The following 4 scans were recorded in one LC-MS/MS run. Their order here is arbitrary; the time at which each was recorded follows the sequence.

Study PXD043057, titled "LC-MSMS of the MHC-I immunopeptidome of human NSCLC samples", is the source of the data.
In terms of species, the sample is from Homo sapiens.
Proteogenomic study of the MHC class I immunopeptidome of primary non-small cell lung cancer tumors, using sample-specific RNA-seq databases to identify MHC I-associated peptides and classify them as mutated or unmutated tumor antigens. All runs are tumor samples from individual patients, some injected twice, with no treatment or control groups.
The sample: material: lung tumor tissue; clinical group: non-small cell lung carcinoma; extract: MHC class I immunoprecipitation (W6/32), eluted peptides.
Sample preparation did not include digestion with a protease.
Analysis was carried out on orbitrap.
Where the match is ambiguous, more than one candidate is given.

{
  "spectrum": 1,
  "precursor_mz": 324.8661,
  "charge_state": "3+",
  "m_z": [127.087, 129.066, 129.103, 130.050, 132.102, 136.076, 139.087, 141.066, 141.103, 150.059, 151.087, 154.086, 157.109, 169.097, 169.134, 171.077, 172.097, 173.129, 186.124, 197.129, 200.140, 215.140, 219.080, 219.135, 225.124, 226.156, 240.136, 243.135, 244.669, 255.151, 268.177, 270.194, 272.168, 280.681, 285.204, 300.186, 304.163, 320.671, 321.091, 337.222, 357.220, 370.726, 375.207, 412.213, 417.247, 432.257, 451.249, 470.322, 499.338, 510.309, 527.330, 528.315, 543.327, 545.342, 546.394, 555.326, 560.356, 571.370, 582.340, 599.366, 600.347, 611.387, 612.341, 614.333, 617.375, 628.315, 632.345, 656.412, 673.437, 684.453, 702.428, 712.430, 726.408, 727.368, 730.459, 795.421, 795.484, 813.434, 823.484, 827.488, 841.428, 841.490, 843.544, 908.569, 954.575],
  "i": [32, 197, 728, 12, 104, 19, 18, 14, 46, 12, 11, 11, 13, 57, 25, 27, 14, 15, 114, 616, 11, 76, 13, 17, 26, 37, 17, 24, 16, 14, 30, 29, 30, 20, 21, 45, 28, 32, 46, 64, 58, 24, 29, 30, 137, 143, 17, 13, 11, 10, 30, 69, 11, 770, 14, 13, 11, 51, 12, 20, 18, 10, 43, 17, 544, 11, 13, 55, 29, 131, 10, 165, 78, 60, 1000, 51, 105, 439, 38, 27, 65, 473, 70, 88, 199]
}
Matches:
* EIGKKREL | confident
Fragment ions: y6 at 730.459, y4 at 545.342, b7 at 841.490, y3 at 417.247, y1 at 132.102, a2 at 215.140, y7 at 843.544, y4-NH3 at 528.315, y5++ at 337.222, y6-NH3++ at 357.220, y5-NH3 at 656.412, b7-H2O at 823.484, y4-H2O at 527.330, y5 at 673.437, b2-H2O at 225.124, b2 at 243.135, internal-GKKR at 470.322
Elution time: 19.5 minutes

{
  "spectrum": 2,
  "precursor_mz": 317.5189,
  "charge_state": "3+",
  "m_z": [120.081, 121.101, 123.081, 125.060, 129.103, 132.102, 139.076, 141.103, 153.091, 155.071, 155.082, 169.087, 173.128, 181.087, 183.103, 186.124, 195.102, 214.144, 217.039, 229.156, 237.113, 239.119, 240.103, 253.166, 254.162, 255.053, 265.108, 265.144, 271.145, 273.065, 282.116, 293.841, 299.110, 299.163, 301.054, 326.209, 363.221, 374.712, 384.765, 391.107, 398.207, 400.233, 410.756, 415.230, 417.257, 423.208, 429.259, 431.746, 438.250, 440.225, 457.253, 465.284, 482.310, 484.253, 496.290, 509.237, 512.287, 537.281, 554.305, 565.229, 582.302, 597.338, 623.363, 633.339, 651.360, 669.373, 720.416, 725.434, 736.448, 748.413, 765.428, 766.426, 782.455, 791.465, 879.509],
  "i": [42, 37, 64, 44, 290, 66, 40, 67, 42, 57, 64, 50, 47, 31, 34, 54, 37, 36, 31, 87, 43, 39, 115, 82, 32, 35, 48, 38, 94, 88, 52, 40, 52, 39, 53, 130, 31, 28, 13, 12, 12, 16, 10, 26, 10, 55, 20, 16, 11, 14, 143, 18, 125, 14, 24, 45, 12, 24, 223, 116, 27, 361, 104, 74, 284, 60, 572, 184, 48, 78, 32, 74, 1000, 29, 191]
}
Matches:
* APGKTGPVGPA-[Amidated] | confident
Fragment ions: y9 at 782.455, y7 at 597.338, y10 at 879.509, y8 at 725.434, a2 at 141.103, y2 at 186.124, y10+++ at 293.841, b9 at 765.428, y8++ at 363.221, y6 at 496.290, b10++ at 431.746, b6 at 512.287
Elution time: 32.1 minutes

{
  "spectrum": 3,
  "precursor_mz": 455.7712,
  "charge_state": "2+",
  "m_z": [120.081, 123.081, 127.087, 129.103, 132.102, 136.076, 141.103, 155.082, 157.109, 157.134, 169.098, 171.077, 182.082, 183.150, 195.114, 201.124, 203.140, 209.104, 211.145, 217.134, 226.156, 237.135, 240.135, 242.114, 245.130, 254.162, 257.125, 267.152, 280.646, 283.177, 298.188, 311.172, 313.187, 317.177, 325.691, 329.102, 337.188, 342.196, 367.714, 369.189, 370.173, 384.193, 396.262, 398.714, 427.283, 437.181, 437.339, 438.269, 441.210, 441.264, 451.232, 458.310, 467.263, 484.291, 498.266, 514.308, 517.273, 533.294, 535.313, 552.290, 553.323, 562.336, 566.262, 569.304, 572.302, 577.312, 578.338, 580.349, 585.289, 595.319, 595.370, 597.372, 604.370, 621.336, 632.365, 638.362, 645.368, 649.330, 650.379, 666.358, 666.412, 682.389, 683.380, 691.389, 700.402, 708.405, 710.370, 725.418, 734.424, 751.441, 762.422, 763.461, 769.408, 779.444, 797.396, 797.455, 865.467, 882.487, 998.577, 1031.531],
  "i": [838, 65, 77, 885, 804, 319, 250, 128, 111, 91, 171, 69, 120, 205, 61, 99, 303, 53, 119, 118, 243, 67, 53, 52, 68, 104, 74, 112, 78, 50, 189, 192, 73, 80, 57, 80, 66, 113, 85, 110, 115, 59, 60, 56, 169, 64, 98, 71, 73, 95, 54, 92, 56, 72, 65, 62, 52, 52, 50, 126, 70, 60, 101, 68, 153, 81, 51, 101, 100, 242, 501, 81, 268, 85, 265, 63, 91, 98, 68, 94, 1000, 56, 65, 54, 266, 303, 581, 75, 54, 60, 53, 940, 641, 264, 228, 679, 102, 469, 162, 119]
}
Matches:
* LPKGPSQAL | confident
Fragment ions: y1 at 132.102, y8 at 797.455, y2 at 203.140, b7 at 708.405, y7 at 700.402, b8 at 779.444, internal-PKGPSQ at 595.319, a2 at 183.150, y6 at 572.302, b2 at 211.145, internal-GPSQ at 370.173, b6 at 580.349, y3-H2O at 313.187, y7-NH3 at 683.380, b4 at 396.262, b6-H2O at 562.336, internal-PKGPS at 467.263, y7-H2O at 682.389, b8-NH3 at 762.422, internal-GPS at 242.114, internal-PKG at 283.177
Elution time: 52.3 minutes

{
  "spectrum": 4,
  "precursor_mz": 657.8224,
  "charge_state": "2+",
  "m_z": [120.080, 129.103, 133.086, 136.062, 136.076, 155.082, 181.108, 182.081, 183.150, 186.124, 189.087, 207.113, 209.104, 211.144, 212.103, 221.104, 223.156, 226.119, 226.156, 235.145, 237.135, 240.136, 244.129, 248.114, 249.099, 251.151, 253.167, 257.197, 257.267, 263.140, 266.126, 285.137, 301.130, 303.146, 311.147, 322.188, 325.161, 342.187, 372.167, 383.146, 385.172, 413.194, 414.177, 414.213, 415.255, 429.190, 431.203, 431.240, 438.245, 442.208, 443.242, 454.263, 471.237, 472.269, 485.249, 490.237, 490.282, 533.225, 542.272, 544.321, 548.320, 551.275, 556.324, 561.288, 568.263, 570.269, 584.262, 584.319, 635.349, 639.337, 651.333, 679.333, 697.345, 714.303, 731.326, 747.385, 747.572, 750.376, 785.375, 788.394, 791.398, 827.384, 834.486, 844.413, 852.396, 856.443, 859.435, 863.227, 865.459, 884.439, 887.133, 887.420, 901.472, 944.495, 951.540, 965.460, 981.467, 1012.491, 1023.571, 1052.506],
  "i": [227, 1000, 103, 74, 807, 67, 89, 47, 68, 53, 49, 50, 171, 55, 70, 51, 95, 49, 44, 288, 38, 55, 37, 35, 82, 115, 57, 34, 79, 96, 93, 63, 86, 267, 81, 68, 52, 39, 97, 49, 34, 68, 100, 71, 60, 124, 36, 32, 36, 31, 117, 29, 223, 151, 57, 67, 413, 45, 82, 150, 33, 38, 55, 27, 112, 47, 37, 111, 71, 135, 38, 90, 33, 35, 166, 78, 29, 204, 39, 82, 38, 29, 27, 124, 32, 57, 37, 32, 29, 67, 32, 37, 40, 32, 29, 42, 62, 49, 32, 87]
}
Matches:
* VYAHIYHQHF | confident
Fragment ions: imm. Y at 136.076, a2 at 235.145, y2 at 303.146, imm. F at 120.080, b4 at 471.237, y5 at 731.326, y6 at 844.413, internal-YHQ at 429.190, a4 at 443.242, y4 at 568.263, b5 at 584.319, y3-NH3 at 414.177, internal-YAH at 372.167, b2 at 263.140, y8 at 1052.506, internal-IYHQ at 542.272, b6 at 747.385, internal-HIY at 414.213, y3-H2O at 413.194, internal-AHI at 322.188, b7 at 884.439, y2-H2O at 285.137, y7 at 981.467, internal-YAHI at 485.249, a7 at 856.443, a5 at 556.324, b8 at 1012.491, internal-HIYH at 551.275, y3 at 431.203, y5-NH3 at 714.303, y6-NH3 at 827.384
Elution time: 51.1 minutes